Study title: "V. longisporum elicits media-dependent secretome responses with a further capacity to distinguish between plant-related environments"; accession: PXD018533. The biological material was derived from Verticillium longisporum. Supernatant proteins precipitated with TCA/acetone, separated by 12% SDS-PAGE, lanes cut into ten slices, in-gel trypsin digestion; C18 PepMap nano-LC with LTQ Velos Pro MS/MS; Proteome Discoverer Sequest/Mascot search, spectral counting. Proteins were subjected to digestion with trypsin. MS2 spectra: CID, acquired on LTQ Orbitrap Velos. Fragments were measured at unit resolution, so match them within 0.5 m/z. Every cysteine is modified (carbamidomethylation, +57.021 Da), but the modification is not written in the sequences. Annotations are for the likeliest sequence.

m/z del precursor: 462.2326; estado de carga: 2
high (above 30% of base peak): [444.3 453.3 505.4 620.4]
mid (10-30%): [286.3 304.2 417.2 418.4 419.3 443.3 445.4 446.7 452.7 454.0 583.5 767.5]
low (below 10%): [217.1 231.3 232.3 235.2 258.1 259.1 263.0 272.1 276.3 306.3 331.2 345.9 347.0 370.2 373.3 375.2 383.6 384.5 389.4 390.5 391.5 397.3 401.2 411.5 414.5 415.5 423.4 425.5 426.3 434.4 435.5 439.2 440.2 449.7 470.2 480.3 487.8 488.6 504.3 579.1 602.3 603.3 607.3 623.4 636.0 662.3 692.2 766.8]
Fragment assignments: y2 at 232.3; a2 at 276.3; b2-H2O at 286.3; b2 at 304.2; y4 at 418.4; b3 at 419.3; parent-H2O²⁺ at 453.3; y5 at 505.4; y6 at 620.4; y7 at 767.5
Possible identities: {"(+27.99)-KFDSSVGR": "very likely, 85%"}
PTMs: formylation on the N-terminus; Calculated monoisotopic mass: 922.4508 Da; Error: -0.2 ppm; Intensity explained: 51%; Backbone bonds with an ion: 5 of 7; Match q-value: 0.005; Observed mass: 922.451 Da; Stretches of unproven order: S5-V6, G7-R8